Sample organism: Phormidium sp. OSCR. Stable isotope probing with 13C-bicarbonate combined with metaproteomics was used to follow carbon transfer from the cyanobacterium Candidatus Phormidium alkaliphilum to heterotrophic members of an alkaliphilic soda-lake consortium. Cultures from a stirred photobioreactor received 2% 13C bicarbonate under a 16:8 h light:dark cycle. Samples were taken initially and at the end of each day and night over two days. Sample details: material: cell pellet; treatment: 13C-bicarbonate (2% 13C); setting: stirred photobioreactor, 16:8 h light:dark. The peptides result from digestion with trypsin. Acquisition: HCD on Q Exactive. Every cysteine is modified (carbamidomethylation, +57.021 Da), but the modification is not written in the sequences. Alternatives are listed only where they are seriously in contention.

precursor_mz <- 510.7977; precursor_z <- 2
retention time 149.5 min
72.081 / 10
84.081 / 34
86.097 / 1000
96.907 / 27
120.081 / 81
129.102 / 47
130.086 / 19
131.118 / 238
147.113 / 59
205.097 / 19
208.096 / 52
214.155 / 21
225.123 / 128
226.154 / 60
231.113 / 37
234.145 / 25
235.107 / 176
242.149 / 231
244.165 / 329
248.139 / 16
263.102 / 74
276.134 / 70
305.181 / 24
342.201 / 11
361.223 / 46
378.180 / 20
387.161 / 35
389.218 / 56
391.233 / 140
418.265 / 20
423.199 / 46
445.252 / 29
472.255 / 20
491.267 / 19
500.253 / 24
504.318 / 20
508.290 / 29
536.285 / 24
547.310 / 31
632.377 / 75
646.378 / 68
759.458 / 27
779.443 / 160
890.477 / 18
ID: IQFGAIFPK
Estimated confidence: very strong
Alternative assignments: none found
Modified residues: none
Elemental formula: C51H77N11O11
Monoisotopic mass: 1019.5804 Da
Error: +0.4 ppm
Cleavages seen: 6 of 8
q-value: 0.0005
Precursor neutral mass: 1019.581 Da
Specificity: one end was not made by the enzyme
Interpreted peaks: 84.081 -> K-NH3 immonium, 86.097 -> L/I immonium, 120.081 -> F immonium, 129.102 -> y1-H2O, 130.086 -> y1-NH3, 147.113 -> y1, 205.097 -> internal-FG, 214.155 -> a2, 225.123 -> b2-NH3, 226.154 -> y2-H2O, 242.149 -> b2, 244.165 -> y2, 248.139 -> internal-QF-CO, 276.134 -> internal-QF, 361.223 -> a3, 389.218 -> b3, 391.233 -> y3, 500.253 -> b5-NH3, 504.318 -> y4, 632.377 -> y6, 779.443 -> y7, 890.477 -> y8-NH3